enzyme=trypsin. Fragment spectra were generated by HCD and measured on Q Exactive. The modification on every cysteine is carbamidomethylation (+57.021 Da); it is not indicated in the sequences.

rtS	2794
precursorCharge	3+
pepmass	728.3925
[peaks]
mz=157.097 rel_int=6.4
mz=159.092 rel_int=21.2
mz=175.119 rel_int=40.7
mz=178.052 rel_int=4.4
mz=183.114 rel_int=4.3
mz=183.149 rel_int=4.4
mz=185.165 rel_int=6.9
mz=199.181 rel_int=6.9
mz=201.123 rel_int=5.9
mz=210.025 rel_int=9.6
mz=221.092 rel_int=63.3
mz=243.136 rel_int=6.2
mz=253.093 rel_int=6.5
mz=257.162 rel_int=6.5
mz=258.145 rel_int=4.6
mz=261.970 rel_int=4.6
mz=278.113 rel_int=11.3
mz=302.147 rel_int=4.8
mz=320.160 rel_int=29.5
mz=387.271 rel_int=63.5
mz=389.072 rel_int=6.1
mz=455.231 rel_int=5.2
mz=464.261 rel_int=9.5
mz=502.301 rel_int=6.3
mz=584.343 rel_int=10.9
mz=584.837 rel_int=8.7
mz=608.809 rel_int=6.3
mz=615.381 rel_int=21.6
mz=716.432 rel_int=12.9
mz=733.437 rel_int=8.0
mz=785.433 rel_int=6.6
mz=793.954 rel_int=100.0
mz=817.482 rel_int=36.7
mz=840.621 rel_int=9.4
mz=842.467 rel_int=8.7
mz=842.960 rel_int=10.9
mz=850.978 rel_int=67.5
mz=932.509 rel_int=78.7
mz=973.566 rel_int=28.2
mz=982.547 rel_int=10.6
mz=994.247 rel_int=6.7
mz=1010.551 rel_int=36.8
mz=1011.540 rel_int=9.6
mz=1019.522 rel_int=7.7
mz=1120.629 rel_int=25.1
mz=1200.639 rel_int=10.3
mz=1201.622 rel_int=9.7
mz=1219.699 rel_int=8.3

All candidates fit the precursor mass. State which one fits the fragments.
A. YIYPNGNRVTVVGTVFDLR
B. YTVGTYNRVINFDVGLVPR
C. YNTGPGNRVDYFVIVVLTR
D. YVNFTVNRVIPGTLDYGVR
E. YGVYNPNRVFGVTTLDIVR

Option: E; peptide: YGVYNPNRVFGVTTLDIVR.

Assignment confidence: 99%
Peaks accounted for:
GV internal	157.097
y_1+	175.119
VT-H2O internal	183.114
VT internal	201.123
b_2+	221.092
y_4-NH3++	243.136
y_2-NH3+	257.162
GVT internal	258.145
YN internal	278.113
b_3-H2O+	302.147
b_3+	320.160
y_3+	387.271
y_4+	502.301
y_5+	615.381
y_6+	716.432
y_14-NH3++	785.433
y_14++	793.954
y_7+	817.482
y_15-NH3++	842.467
y_15++	850.978
y_16++	932.509
y_9+	973.566
y_18++	1010.551
y_10+	1120.629
y_11+	1219.699